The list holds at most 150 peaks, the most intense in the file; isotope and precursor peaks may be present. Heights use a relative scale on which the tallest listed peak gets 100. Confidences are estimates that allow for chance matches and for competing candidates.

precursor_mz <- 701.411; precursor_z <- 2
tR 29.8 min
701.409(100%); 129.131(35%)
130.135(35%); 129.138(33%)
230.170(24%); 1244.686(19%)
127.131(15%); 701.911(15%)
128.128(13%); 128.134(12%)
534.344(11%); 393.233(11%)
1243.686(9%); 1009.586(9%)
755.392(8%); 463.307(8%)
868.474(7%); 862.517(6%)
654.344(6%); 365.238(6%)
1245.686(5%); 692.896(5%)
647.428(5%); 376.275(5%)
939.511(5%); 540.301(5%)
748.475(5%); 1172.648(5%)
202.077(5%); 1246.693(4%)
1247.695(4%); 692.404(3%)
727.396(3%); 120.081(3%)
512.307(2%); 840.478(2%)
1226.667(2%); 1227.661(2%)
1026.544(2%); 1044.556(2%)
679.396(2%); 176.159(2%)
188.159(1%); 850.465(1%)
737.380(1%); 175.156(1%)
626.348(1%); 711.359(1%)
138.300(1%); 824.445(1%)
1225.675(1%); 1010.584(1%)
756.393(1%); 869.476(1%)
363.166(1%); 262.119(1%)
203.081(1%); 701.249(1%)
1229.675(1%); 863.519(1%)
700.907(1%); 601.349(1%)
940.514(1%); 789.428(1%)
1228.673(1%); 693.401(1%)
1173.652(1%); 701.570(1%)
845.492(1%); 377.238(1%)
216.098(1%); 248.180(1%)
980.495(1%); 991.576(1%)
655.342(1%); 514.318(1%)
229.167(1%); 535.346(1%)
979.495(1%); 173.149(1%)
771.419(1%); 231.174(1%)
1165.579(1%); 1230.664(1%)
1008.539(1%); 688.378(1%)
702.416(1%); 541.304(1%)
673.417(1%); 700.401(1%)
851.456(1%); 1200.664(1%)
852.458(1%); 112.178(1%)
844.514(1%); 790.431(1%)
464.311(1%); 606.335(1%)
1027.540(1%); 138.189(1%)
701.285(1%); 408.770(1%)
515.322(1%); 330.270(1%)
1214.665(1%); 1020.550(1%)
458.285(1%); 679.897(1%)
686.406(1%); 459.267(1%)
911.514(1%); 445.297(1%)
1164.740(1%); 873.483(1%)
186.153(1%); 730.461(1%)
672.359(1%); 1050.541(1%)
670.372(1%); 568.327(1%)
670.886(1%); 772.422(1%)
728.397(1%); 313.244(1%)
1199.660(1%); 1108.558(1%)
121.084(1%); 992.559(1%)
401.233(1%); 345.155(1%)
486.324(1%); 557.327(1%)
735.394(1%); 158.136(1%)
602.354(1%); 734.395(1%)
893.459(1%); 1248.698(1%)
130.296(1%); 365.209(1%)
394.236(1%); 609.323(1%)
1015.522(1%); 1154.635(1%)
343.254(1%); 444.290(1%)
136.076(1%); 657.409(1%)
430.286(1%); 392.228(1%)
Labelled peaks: 376.28 y(1) +K[TMT6plex] | 463.31 y(2) +S | 534.34 y(3) +A | 647.43 y(4) +I | 748.48 y(5) +T | 862.52 y(6) +N | 1009.59 y(7) +F | 393.23 b(1) +[TMT6plex]-Y | 540.30 b(2) +F | 654.34 b(3) +N | 755.39 b(4) +T | 868.47 b(5) +I | 939.51 b(6) +A | 1026.54 b(7) +S | 445.30 y(2)-H2O | 730.46 y(5)-H2O | 844.51 y(6)-H2O | 845.49 y(6)-NH3 | 991.58 y(7)-H2O | 992.56 y(7)-NH3 | 737.38 b(4)-H2O | 850.47 b(5)-H2O | 851.46 b(5)-NH3 | 1008.54 b(7)-H2O | 365.24 a(1) | 512.31 a(2) | 626.35 a(3) | 727.40 a(4) | 840.48 a(5) | 911.51 a(6) | 692.40 prec-H2O++ | 692.90 prec-NH3++ | 701.41 prec++ | 216.10 int. NT | 262.12 int. FN | 345.16 int. FNT-H2O | 363.17 int. FNT | 120.08 imm. F | 136.08 imm. Y | 230.17 tag ion | 127.13 reporter | 128.13 reporter | 128.13 reporter | 129.13 reporter | 129.14 reporter | 130.14 reporter | 121.08 imm. F isotope | 231.17 tag ion isotope | 394.24 b(1) isotope | 464.31 y(2) isotope | 535.35 y(3) isotope | 541.30 b(2) isotope | 655.34 b(3) isotope | 693.40 prec-NH3++ isotope | 701.91 prec++ isotope | 702.42 prec++ 2nd isotope | 728.40 a(4) isotope | 756.39 b(4) isotope | 852.46 b(5)-NH3 isotope | 863.52 y(6) isotope | 869.48 b(5) isotope | 940.51 b(6) isotope | 1010.58 y(7) isotope | 1027.54 b(7) isotope
Interpretation: [TMT6plex]-YFNTIASK[TMT6plex]
Match confidence: near certain, 99%
Mods: a TMT 6/10/11-plex tag on the N-terminus and a TMT 6/10/11-plex tag on K8
Intensity explained: 81%
Measured neutral mass: 1400.807 Da
Stretches of unproven order: none

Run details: Organism: Chryseobacterium sp. P567. Recorded for this sample: strain: WX1; material: cells; time: 24 h; medium: doxycycline degradation medium. Proteolysis was carried out with trypsin. Acquisition details: instrument Orbitrap Exploris 480, fragmentation HCD.